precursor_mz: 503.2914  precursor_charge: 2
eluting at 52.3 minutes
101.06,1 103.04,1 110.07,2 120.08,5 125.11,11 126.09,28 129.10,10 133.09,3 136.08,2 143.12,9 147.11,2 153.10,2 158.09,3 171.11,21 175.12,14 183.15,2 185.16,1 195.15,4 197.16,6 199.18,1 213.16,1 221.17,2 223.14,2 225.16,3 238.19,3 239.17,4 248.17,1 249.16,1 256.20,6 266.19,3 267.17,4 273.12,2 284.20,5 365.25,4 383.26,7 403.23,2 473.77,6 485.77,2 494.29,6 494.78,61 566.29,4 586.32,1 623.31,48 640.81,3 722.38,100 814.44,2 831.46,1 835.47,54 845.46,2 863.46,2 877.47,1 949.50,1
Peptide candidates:
* (ac)-KLVGYLDR	firm
Mods: acetylation on the N-terminus; Molecular formula: C46H76N12O13; Calculated monoisotopic mass: 1004.5655 Da; Matched intensity: 76%; Cleavages seen: 6 of 7; Protein: Prosaposin (PSAP, P07602); Species: Homo sapiens; Order taken from the database: L6-D7
Ion assignments:
101.06,1[unknown] 103.04,1[unknown] 110.07,2[unknown] 120.08,5[unknown] 125.11,11[unknown] 126.09,28[unknown] 129.10,10[unknown] 133.09,3[unknown] 136.08,2[immonium Y] 143.12,9[a_1] 147.11,2[unknown] 153.10,2[unknown] 158.09,3[y_1-NH3] 171.11,21[b_1] 175.12,14[y_1] 183.15,2[unknown] 185.16,1[int. LV-CO] 195.15,4[unknown] 197.16,6[unknown] 199.18,1[unknown] 213.16,1[int. LV] 221.17,2[unknown] 223.14,2[unknown] 225.16,3[unknown] 238.19,3[unknown] 239.17,4[unknown] 248.17,1[unknown] 249.16,1[unknown] 256.20,6[a_2] 266.19,3[b_2-H2O] 267.17,4[b_2-NH3] 273.12,2[y_2-NH3] 284.20,5[b_2] 365.25,4[b_3-H2O] 383.26,7[b_3] 403.23,2[y_3] 473.77,6[unknown] 485.77,2[unknown] 494.29,6[p-H2O++] 494.78,61[p-NH3++] 566.29,4[y_4] 586.32,1[b_5-NH3] 623.31,48[y_5] 640.81,3[unknown] 722.38,100[y_6] 814.44,2[b_7-NH3] 831.46,1[b_7] 835.47,54[y_7] 845.46,2[unknown] 863.46,2[unknown] 877.47,1[unknown] 949.50,1[unknown]

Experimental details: Organism(s): Homo sapiens. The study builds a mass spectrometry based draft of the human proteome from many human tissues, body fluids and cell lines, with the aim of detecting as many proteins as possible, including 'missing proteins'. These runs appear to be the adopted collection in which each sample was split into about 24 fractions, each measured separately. Digestion: trypsin. The peptide ions were fragmented by HCD.